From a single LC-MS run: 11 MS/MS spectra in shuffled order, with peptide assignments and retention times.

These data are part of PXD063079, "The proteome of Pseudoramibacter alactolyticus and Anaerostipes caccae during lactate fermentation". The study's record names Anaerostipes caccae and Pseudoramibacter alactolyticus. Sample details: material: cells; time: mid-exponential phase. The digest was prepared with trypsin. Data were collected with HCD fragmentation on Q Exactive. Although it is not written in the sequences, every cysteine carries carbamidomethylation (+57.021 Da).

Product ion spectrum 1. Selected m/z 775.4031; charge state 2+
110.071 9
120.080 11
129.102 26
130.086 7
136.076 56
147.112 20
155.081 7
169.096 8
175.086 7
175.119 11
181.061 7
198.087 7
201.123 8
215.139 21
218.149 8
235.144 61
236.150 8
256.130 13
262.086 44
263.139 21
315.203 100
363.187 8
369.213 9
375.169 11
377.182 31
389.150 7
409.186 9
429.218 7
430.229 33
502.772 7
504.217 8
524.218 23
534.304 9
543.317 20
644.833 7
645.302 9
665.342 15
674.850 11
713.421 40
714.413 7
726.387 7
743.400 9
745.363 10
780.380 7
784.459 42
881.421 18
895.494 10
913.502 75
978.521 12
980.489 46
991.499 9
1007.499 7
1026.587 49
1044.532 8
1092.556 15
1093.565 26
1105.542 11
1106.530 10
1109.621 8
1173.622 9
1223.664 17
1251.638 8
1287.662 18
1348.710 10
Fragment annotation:
315.20: y3
913.50: y9
235.14: a2
136.08: Imm-Y
1026.59: y10
262.09: int(NM(ox))
784.46: y8
713.42: y7
430.23: y4
377.18: b3
129.10: y1-H2O
524.22: b4
263.14: b2
147.11: y1
543.32: y5
1287.66: y12
1223.66: y12-CH4SO
375.17: int(NM(ox)I)
895.49: y9-H2O
1173.62: y11
743.40: precursor-CH4SO²⁺
504.22: int(NM(ox)IE)
169.10: int(PA)
218.15: y2
201.12: y2-NH3
1109.62: y11-CH4SO
130.09: y1-NH3
1007.50: b9
Assignment: YVNM(ox)IEAGIIDPAK (almost certain, 99%)
Retention time: 36.0 min

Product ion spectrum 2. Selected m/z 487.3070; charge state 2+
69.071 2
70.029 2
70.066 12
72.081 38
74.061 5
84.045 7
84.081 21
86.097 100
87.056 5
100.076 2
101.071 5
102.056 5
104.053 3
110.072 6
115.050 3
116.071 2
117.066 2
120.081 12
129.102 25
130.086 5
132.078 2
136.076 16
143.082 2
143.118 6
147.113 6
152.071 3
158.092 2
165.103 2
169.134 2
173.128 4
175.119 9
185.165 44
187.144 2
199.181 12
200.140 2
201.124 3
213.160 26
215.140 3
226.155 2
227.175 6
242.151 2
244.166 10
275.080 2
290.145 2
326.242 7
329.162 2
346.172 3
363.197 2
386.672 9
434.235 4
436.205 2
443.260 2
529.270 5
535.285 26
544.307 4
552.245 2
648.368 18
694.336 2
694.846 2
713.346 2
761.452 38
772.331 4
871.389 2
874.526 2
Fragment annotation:
86.10: Imm-L/I
185.17: a2
72.08: Imm-V
761.45: y7
213.16: b2
535.29: y5
648.37: y6
199.18: int(IL-CO)
175.12: y1
326.24: b3
227.18: int(IL)
74.06: Imm-T
434.24: y4
215.14: int(IT)
346.17: y3-NH3
158.09: y1-NH3
187.14: int(IT-CO)
363.20: y3
874.53: y8
Assignment: VILITASTR (almost certain, 99%)
Retention time: 25.7 min

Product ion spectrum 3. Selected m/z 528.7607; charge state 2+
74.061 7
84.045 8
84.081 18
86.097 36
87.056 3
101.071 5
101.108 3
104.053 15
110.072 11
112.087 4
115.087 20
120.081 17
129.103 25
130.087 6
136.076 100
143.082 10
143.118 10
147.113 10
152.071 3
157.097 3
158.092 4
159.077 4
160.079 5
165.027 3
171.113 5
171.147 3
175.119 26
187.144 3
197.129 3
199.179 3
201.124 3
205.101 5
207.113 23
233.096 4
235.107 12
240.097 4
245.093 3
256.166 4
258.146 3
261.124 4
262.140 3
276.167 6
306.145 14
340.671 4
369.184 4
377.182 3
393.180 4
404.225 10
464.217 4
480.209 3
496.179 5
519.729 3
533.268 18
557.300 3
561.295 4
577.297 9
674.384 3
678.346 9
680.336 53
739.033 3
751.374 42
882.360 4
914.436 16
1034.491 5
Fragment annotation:
136.08: Imm-Y
680.34: y5
751.37: y6
175.12: y1
207.11: int(AY-CO)
115.09: a2
533.27: y4
120.08: Imm-F
914.44: y7
306.15: b3
235.11: int(AY)
143.08: b2
404.23: y3
84.05: Imm-E-H2O
74.06: Imm-T
276.17: y2
101.07: Imm-Q
112.09: Imm-R-NH3
158.09: y1-NH3
340.67: y5²⁺
377.18: b4
Assignment: AAYAFEQTR (almost certain, 99%)
Retention time: 20.4 min

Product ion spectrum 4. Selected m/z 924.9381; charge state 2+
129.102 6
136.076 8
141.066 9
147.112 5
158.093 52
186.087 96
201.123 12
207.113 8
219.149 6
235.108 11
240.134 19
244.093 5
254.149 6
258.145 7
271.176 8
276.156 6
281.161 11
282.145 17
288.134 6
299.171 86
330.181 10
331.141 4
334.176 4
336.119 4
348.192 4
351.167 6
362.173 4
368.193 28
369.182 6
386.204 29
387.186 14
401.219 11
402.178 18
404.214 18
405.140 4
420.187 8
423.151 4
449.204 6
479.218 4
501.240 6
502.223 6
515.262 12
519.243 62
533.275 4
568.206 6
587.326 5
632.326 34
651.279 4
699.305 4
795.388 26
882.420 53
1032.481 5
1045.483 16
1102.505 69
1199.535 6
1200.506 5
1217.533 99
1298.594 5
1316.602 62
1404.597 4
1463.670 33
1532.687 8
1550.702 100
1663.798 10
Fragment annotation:
1550.70: y13
186.09: b2
299.17: b3
1102.51: y9
519.24: y4
1316.60: y11
882.42: y7
158.09: a2
632.33: y5
1463.67: y12
386.20: b4
368.19: b4-H2O
795.39: y6
404.21: y3
282.15: b3-NH3
1045.48: y8
387.19: y3-NH3
515.26: b5-H2O
201.12: int(IS)
235.11: int(SF)
281.16: b3-H2O
1663.80: y14
330.18: int(ISF-H2O)
271.18: a3
207.11: int(SF-CO)
136.08: Imm-Y
1532.69: y13-H2O
258.15: y2-H2O
1199.54: b11-H2O
449.20: int(SFVD)
276.16: y2
129.10: y1-H2O
244.09: int(DQ)
147.11: y1
1298.59: y11-H2O
533.28: b5
348.19: int(ISF)
336.12: int(DGY)
362.17: int(FVD)
334.18: int(SFV)
423.15: int(DGYS)
Assignment: NAISFVDGYSYIDQEK (almost certain, 99%)
Retention time: 45.1 min

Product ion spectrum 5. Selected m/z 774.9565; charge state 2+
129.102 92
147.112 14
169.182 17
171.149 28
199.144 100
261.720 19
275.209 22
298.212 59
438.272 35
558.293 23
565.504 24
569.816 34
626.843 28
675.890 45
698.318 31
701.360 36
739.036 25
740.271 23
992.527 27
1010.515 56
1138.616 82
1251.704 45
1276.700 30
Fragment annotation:
199.14: b2
129.10: y1-H2O
1138.62: y9
298.21: b3
1010.52: y8
1251.70: y10
675.89: y11²⁺
438.27: y3
569.82: y9²⁺
171.15: a2
275.21: y2
147.11: y1
Assignment: VVVIKEQSLDYKK (almost certain, 99%)
Retention time: 21.0 min

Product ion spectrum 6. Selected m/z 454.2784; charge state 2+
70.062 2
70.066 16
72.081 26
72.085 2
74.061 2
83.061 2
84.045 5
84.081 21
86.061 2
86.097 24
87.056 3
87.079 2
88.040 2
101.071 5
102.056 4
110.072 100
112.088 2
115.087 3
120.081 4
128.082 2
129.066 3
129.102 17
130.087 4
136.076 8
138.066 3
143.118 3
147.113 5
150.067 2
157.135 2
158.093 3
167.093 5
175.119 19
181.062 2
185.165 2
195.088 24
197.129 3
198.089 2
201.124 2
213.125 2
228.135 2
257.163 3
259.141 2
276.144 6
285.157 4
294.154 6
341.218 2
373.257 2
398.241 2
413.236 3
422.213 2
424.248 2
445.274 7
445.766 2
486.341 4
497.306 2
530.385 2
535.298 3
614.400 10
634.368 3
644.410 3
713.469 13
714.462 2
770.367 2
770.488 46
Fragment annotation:
110.07: Imm-H
770.49: y7
72.08: Imm-V
195.09: b2
86.10: Imm-L/I
175.12: y1
713.47: y6
614.40: y5
445.27: precursor-H2O²⁺
276.14: b3-H2O
294.15: b3
84.05: Imm-Q-NH3
101.07: Imm-Q
167.09: a2
285.16: int(GVQ)
486.34: y4
634.37: b6
158.09: y1-NH3
535.30: b5
257.16: y2-NH3
341.22: int(VQL)
422.21: b4
112.09: Imm-R-NH3
228.14: int(VQ)
398.24: int(GVQL)
373.26: y3
445.77: precursor-NH3²⁺
Assignment: HGVQLVVR (almost certain, 99%)
Retention time: 18.6 min

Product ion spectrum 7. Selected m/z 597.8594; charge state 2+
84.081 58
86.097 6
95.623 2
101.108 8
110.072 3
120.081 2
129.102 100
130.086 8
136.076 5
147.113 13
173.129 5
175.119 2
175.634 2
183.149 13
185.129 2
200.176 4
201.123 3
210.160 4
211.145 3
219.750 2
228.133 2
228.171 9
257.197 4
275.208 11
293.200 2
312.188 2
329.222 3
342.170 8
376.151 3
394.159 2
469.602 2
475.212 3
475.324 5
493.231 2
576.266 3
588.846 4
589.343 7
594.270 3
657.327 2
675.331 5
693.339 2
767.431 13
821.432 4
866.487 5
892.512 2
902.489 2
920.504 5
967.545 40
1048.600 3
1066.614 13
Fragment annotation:
129.10: y1-H2O
84.08: Imm-K-NH3
967.55: y8
767.43: y6
1066.61: y9
147.11: y1
275.21: y2
228.17: b2
130.09: y1-NH3
101.11: a1
589.34: precursor-NH3²⁺
866.49: y7
475.32: y4
920.50: b8
173.13: int(VT-CO)
136.08: Imm-Y
200.18: a2
257.20: y2-H2O
210.16: b2-H2O
821.43: b7
588.85: precursor-H2O²⁺
211.15: b2-NH3
201.12: int(VT)
376.15: int(YET-H2O)
1048.60: b9
329.22: b3
394.16: int(YET)
493.23: int(TVYE)
902.49: b8-H2O
312.19: b3-NH3
892.51: a8
Assignment: KVTVYETVKK (almost certain, 99%)
Retention time: 16.2 min

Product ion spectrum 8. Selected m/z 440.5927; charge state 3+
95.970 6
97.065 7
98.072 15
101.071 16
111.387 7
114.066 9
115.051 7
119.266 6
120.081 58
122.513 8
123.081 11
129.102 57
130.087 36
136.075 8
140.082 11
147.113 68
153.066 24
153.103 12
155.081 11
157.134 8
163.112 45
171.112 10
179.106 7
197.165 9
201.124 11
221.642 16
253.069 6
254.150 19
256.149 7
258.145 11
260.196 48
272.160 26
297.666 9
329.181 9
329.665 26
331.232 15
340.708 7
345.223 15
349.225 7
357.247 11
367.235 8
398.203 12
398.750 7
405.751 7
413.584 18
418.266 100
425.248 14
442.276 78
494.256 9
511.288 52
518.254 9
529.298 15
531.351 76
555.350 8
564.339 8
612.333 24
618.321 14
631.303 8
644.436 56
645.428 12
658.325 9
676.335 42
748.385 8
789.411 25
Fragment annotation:
418.27: y4
531.35: y5
147.11: y1
129.10: y1-H2O
644.44: y6
511.29: b5-H2O
260.20: y2
676.34: b6
130.09: y1-NH3
329.67: b6-H2O²⁺
272.16: int(ALS)
789.41: b7
612.33: b6-CH4SO
254.15: int(ALS-H2O)
331.23: y3
529.30: b5
201.12: y4-NH3²⁺
258.15: b2
329.18: b3
658.33: b6-H2O
256.15: b5-H2O²⁺
Assignment: KEALSM(ox)LLSALK (almost certain, 99%)
Retention time: 46.6 min

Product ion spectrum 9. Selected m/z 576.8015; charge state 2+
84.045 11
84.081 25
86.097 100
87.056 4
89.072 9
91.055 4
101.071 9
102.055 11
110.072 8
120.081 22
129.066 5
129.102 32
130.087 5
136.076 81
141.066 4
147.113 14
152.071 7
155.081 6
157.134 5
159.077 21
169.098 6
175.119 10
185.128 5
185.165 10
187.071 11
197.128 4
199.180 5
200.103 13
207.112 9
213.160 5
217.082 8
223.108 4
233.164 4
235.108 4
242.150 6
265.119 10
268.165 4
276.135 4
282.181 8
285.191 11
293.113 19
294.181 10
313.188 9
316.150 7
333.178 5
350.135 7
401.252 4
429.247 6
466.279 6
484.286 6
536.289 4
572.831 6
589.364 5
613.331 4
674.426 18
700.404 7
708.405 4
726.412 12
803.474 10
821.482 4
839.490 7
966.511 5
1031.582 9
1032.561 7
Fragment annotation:
86.10: Imm-L/I
136.08: Imm-Y
129.10: y1-H2O
84.08: Imm-K-NH3
120.08: Imm-F
159.08: a2
293.11: int(YE)
674.43: y6
147.11: y1
187.07: b2
102.06: Imm-E
84.05: Imm-E-H2O
265.12: int(YE-CO)
294.18: y2
803.47: y7
207.11: int(AY-CO)
282.18: int(PAI)
350.14: b3
169.10: int(PA)
130.09: y1-NH3
157.13: int(AI-CO)
185.13: int(AI)
268.17: int(VPA)
197.13: int(VP)
235.11: int(AY)
Assignment: DAYEVPAIFK (almost certain, 99%)
Retention time: 42.9 min

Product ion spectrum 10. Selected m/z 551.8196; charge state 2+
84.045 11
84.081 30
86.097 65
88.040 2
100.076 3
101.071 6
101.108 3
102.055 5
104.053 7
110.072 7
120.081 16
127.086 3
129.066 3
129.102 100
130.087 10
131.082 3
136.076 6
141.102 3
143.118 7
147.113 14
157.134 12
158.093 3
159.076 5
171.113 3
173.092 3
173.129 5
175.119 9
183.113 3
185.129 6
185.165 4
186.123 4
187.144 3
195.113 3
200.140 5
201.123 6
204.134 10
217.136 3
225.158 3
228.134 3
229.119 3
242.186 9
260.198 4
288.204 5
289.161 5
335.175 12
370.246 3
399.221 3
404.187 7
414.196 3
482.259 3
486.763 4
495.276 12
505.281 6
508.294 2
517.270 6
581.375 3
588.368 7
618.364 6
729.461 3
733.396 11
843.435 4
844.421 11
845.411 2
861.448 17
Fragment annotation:
129.10: y1-H2O
86.10: Imm-L/I
84.08: Imm-K-NH3
861.45: y8
147.11: y1
495.28: y9²⁺
335.18: y3
84.05: Imm-Q-NH3
844.42: y8-NH3
733.40: y7
130.09: y1-NH3
204.13: y2
242.19: b2
104.05: Imm-M
618.36: y6
101.07: Imm-Q
505.28: y5
843.44: y8-H2O
486.76: y9-NH3²⁺
186.12: y2-H2O
414.20: int(QDLG)
370.25: b3
399.22: int(DLGL)
101.11: Imm-K
225.16: b2-NH3
88.04: Imm-D
Assignment: IKQDLGLMGK (almost certain, 99%)
Retention time: 21.9 min

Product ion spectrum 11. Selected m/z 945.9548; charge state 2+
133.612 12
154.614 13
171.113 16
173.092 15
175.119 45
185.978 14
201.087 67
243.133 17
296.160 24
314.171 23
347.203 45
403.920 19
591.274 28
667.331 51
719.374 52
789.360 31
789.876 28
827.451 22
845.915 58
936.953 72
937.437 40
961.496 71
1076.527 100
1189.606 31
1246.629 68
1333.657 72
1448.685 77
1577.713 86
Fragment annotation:
1076.53: y9
1448.69: y13
1333.66: y12
936.95: precursor-H2O²⁺
961.50: y8
1246.63: y11
201.09: b2
845.92: y15²⁺
719.37: y6
667.33: y12²⁺
175.12: y1
347.20: y3
937.44: precursor-NH3²⁺
789.36: y14²⁺
1189.61: y10
591.27: y5
296.16: b3-H2O
314.17: b3
243.13: int(IE)
171.11: int(GL)
173.09: a2
Assignment: EAIEDSGLDLEKEDTAR (almost certain, 99%)
Retention time: 27.5 min